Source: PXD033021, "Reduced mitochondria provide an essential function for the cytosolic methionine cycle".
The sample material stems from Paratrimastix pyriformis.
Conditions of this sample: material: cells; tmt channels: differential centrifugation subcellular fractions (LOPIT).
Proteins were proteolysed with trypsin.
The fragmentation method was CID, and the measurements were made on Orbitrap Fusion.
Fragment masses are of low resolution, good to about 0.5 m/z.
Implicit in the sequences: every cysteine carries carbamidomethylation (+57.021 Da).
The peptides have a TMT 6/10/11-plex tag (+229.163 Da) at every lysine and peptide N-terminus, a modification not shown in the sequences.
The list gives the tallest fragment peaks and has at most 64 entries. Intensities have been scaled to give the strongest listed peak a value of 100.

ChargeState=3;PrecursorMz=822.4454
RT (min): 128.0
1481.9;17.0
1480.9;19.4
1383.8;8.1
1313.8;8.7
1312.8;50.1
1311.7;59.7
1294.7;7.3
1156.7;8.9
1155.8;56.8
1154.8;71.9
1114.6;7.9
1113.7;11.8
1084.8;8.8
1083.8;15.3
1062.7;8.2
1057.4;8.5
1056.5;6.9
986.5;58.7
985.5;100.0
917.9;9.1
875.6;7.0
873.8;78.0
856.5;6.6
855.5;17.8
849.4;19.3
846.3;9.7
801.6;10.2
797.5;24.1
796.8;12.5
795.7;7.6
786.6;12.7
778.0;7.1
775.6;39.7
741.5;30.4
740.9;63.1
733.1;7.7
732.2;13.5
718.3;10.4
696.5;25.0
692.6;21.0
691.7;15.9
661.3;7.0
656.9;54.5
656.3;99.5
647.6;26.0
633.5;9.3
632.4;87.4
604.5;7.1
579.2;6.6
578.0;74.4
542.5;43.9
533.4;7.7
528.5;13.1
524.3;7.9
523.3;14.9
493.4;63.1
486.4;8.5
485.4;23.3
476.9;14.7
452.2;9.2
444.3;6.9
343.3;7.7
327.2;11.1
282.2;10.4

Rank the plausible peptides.
AALFPGSPLAPTGAPLGGGCTPAR
Conf.: 99%

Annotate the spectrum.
{"y10": 985.5, "y14++": 656.3, "b4": 632.4, "b10++": 578.0, "b10": 1154.8, "y10++": 493.4, "b14++": 740.9, "y14": 1311.7, "y10 isotope": 986.5, "b10 isotope": 1155.8, "y14 isotope": 1312.8, "b9++": 542.5, "y8": 775.6, "y14-H2O++": 647.6, "b13-H2O++": 696.5, "b3": 485.4, "b14": 1480.9, "b7-H2O": 855.5, "b14 isotope": 1481.9, "b9": 1083.8, "b14-H2O++": 732.2, "b6": 786.6, "y12": 1113.7, "y7": 718.3, "b16++": 846.3, "b4 isotope": 633.5, "y20++": 917.9, "b9 isotope": 1084.8, "b3 isotope": 486.4, "y12 isotope": 1114.6, "y3": 343.3, "y14-NH3": 1294.7, "y6": 661.3, "y11": 1056.5, "y4": 444.3, "b7-H2O isotope": 856.5}

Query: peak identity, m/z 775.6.
Ion: y8. m/z: 775.6. Corresponds to the last 8 residues (GGGCTPAR), charge 1+.

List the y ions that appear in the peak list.
y3, y4, y6, y7, y8, y10, y11, y12, y14 and y20.